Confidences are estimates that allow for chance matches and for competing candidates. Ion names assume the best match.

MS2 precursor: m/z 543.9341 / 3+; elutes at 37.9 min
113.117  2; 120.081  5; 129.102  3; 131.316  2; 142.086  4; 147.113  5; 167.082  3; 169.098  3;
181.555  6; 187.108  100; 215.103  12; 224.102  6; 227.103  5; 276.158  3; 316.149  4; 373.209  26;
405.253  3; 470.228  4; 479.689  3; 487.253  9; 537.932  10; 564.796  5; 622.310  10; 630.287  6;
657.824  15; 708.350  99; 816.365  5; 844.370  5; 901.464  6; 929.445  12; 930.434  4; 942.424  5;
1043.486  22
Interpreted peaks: 147.113 -> y1+ | 276.158 -> y2+ | 373.209 -> y3+ | 187.108 -> y3++ | 487.253 -> y4+ | 564.796 -> y9++ | 622.310 -> y10++ | 657.824 -> y11++ | 708.350 -> y12++ | 215.103 -> b2+ | 316.149 -> b3+ | 844.370 -> b8+ | 129.102 -> y1-H2O+ | 470.228 -> y4-NH3+ | 537.932 -> precursor-H2O+++ | 227.103 -> int(PE)
Assignment: DVTADRGEWINPEK - 99%
Elemental formula: C70H108N20O25; Calculated monoisotopic mass: 1628.7794 Da; Mass error: +0.6 ppm; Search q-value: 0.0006; Residues the ladder does not order: D1-V2, R6-E8, W9-I10

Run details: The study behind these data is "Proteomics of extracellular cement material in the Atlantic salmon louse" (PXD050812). The specimen is from Lepeophtheirus salmonis. Recorded for this sample: material: cement (egg string material); time: adult female; extract: SDS-PAGE gel band at 100 kDa. enzyme=trypsin. The instrument was Orbitrap Eclipse, and the fragmentation method was HCD.